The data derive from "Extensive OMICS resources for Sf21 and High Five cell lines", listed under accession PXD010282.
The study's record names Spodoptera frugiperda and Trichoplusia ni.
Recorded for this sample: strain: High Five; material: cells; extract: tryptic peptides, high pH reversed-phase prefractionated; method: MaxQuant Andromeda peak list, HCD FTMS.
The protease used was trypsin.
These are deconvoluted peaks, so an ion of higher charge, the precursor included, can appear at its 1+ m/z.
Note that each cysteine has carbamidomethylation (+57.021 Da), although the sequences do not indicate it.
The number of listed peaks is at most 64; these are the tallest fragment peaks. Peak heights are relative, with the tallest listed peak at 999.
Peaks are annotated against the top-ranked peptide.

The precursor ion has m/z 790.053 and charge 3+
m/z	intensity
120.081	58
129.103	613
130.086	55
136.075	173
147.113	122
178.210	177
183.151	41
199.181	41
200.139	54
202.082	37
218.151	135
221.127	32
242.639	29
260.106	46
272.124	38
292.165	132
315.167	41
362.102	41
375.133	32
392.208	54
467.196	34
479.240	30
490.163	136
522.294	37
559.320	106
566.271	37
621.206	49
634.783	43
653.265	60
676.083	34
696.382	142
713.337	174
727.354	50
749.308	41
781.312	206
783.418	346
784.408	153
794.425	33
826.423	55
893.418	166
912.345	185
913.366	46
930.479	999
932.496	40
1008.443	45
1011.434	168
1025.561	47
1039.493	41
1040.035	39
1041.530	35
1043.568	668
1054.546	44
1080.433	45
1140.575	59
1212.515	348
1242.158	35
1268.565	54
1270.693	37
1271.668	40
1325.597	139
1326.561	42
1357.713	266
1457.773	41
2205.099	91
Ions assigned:
* 120.081 = imm(F)
* 129.103 = y1-H2O
* 130.086 = y1-NH3
* 136.075 = imm(Y)
* 147.113 = y1
* 200.139 = y2-H2O
* 202.082 = internal SN
* 218.151 = y2
* 260.106 = internal MQ
* 292.165 = b2
* 315.167 = internal SNI
* 362.102 = internal DDM
* 375.133 = internal DMQ
* 392.208 = y7 2+
* 479.240 = internal HNQV
* 490.163 = internal DDMQ
* 522.294 = y9 2+
* 559.320 = y5
* 653.265 = b5
* 696.382 = y6
* 781.312 = b6
* 783.418 = y7
* 794.425 = y14 2+
* 912.345 = b7
* 930.479 = y8
* 1011.434 = b8
* 1025.561 = y9-H2O
* 1043.568 = y9
* 1080.433 = b9-H2O
* 1212.515 = b10
* 1270.693 = y11
* 1325.597 = b11
* 1357.713 = y12
* 2205.099 = y19
Peptide: YKDDMQMVSNIIFSHNQVAK
Reliability: 0.99
Mods: none; Elemental formula: C103H162N28O32S2; Calculated monoisotopic mass: 2367.1351 Da; Share of listed intensity explained: 76%; Cleavages seen: 15 of 19; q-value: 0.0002; Source protein: Acetyl-CoA carboxylase isoform X1 (LOC113498903, A0A7E5W2N9); Taxon: Trichoplusia ni; Precursor neutral mass: 2367.137 Da; Residues the ladder does not order: D3-M5, N16-V18